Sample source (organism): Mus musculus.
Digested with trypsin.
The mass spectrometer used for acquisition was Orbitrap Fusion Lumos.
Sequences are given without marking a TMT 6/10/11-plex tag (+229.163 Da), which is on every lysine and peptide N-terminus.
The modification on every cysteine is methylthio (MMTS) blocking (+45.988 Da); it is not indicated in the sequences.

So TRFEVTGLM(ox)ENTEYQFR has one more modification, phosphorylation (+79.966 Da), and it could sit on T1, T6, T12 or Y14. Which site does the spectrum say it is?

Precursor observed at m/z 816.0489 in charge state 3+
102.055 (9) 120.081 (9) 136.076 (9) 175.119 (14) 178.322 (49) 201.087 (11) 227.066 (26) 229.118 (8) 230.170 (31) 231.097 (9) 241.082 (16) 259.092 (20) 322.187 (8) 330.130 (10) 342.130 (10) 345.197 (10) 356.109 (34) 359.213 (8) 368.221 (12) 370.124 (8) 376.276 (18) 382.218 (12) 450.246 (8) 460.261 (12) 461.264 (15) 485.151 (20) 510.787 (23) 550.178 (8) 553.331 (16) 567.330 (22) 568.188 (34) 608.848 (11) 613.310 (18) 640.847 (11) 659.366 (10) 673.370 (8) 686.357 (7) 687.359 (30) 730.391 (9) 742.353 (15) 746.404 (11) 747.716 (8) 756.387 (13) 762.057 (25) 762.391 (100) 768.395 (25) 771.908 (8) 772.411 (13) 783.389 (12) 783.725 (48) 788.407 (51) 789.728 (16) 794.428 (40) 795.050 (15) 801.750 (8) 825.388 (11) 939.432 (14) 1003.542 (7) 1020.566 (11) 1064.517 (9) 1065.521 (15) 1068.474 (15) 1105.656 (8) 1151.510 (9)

For y4 at 613.310 and y5 at 742.353, T12 gives a match and placement on Y14 gives none. ion(s): b7^2 at 510.787, b8^2 at 567.330 and b11^2 at 762.391 | fits: T12 | does not fit: T6. Ion(s) b7^2 at 510.787, b8^2 at 567.330 and b11^2 at 762.391: match for T12, no match for T1. T12 is the site: TRFEVTGLM(ox)ENT(ph)EYQFR.

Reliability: 0.99
Interpreted peaks: 175.119 y1, 322.187 y2, 450.246 y3, 613.310 y4, 742.353 y5, 382.218 b4^2, 1020.566 b7, 510.787 b7^2, 567.330 b8^2, 640.847 b9^2, 762.391 b11^2, 825.388 y6-H3PO4, 939.432 y7-H3PO4, 1068.474 y8-H3PO4, 746.404 b4-NH3, 1003.542 b7-NH3, 783.389 prec-H3PO4^3, 102.055 E immonium, 120.081 F immonium, 136.076 Y immonium, 230.170 cleaved tag